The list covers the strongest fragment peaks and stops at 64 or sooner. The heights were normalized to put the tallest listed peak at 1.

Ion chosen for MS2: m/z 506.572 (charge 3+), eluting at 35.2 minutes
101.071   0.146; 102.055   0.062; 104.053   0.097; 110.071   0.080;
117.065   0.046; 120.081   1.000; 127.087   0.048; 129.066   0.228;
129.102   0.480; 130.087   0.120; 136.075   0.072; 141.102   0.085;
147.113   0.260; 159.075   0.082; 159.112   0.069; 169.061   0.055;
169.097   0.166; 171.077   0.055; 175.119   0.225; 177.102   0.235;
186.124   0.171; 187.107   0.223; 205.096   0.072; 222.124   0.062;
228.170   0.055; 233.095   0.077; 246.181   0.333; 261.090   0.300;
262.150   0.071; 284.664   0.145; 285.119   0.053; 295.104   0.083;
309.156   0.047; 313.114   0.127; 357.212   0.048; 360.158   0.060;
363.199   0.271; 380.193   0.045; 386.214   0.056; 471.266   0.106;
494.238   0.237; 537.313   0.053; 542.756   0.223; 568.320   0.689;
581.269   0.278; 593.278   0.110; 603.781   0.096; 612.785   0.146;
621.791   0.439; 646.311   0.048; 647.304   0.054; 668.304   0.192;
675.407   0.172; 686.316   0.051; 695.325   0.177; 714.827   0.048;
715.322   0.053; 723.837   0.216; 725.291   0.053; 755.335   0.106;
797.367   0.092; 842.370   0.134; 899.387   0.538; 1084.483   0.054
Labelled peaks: y(1)+ at 175.119, y(2)+ at 262.150, y(3)+ at 363.199, y(4)+ at 494.238, y(5)+ at 581.269, y(6)+ at 668.304, y(7)+ at 755.335, y(8)+ at 842.370, y(9)+ at 899.387, y(10)++ at 542.756, y(11)++ at 593.278, y(12)++ at 621.791, y(13)++ at 695.325, y(14)++ at 723.837, b(2)+ at 129.066, y(12)-H2O++ at 612.785, y(13)-H2O++ at 686.316, y(14)-H2O++ at 714.827, y(14)-NH3++ at 715.322, a(2)+ at 101.071, internal-GT at 159.075, internal-GF-CO at 177.102, internal-GF at 205.096, internal-MT at 233.095, immonium M at 104.053, immonium F at 120.081
Call: AGFGTK[Carbamidomethyl]GSSSSMTSR - high, 90%
Modifications: carbamidomethylation on K6; Molecular formula: C60H100N20O24S; Calculated mass: 1516.6940 Da; Explained intensity: 53%; Protein: Desmin (Des, P31001); Position in protein: 38-52; Protein's organism: Mus musculus; Residues the ladder does not order: none

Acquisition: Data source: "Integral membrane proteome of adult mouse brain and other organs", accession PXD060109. The sample was sourced from Mus musculus. Proteins were cut into peptides with trypsin.